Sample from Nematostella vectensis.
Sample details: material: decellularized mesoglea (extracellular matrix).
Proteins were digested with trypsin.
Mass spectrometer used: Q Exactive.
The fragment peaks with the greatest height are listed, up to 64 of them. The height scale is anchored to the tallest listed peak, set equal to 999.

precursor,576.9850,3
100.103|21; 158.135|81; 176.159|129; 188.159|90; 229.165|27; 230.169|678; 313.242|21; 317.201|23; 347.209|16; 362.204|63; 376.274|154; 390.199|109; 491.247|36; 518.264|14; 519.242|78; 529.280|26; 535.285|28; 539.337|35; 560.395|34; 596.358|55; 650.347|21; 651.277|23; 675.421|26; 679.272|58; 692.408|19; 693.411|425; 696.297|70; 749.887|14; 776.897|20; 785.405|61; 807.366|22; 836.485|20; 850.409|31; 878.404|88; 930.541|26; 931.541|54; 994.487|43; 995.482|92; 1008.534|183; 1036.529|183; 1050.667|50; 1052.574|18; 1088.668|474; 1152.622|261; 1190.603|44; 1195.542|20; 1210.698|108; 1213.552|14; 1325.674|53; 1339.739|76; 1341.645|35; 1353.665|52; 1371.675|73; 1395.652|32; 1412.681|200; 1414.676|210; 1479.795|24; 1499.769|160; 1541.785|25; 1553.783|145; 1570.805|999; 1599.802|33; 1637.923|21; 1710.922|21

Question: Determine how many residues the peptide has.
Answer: It has 8 residues.

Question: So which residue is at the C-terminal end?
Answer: Lysine (K)

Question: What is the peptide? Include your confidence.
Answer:
  [+229.1629]-C[+57.0215]EC[+57.0215]K[+229.1629]PGYK[+229.1629] [firm, 99%]

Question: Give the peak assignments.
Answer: 230.169 [cleaved tag], 347.209 [y4(2+)], 362.204 [a1], 376.274 [y1], 390.199 [b1], 491.247 [a2], 519.242 [b2], 539.337 [y2], 596.358 [y3], 651.277 [a3], 679.272 [b3], 693.411 [y4], 1008.534 [a4], 1036.529 [b4], 1050.667 [y5], 1190.603 [b6], 1210.698 [y6], 1325.674 [a7], 1339.739 [y7], 1353.665 [b7]